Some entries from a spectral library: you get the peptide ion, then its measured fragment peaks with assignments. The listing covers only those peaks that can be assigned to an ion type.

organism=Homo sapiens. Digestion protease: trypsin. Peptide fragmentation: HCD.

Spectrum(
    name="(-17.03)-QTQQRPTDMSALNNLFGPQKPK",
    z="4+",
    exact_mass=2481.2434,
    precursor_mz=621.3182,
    peak_list=[(185.09, 16, "a2"), (195.08, 13, "b2-H2O"), (212.10, 4, "int TQ-H2O"), (213.09, 19, "b2"), (219.08, 7, "int MS"), (226.12, 10, "int PQ"), (226.15, 7, "y2-H2O"), (228.13, 11, "int LN"), (229.09, 11, "int NN"), (230.11, 5, "int TQ"), (244.17, 48, "y2"), (257.12, 5, "int QQ"), (283.14, 6, "int GPQ"), (285.17, 8, "int QR"), (296.12, 7, "int PTD-H2O"), (304.64, 4, "b5-NH3^2"), (313.16, 8, "b5^2"), (314.13, 17, "int PTD"), (323.13, 49, "b3-H2O"), (327.70, 6, "y6^2"), (341.15, 23, "b3"), (342.18, 14, "int LNN"), (354.21, 16, "int PQK"), (358.17, 11, "int TQQ"), (372.26, 11, "y3"), (401.23, 10, "y7^2"), (411.24, 10, "int GPQK"), (430.21, 6, "int FGPQ"), (460.72, 5, "b8-H2O^2"), (461.21, 4, "b8-NH3^2"), (469.20, 11, "b4"), (469.72, 10, "b8^2"), (470.24, 15, "int RPTD"), (514.80, 8, "y9^2"), (563.31, 4, "y10-NH3^2"), (569.75, 4, "b10-H2O^2"), (571.82, 31, "y10^2"), (597.31, 4, "a5"), (597.37, 24, "y5"), (608.27, 8, "b5-NH3"), (625.31, 45, "b5"), (628.36, 36, "y11^2"), (654.39, 80, "y6"), (663.88, 42, "y12^2"), (672.02, 33, "y18^3"), (698.89, 7, "y13-NH3^2"), (707.40, 78, "y13^2"), (714.71, 21, "y19^3"), (772.92, 20, "y14^2"), (801.46, 100, "y7"), (823.41, 9, "b7"), (830.43, 9, "y15^2"), (830.93, 14, "y15^2 13C"), (914.55, 16, "y8"), (921.40, 19, "b8-NH3"), (929.48, 16, "y17^2"), (938.43, 79, "b8"), (1028.59, 16, "y9"), (1069.47, 12, "b9"), (1125.60, 7, "y10-NH3"), (1138.50, 6, "b10-H2O"), (1142.63, 19, "y10"), (1210.52, 4, "b11-NH3"), (1227.54, 8, "b11"), (1255.71, 5, "y11")]
)
Confidence: 99%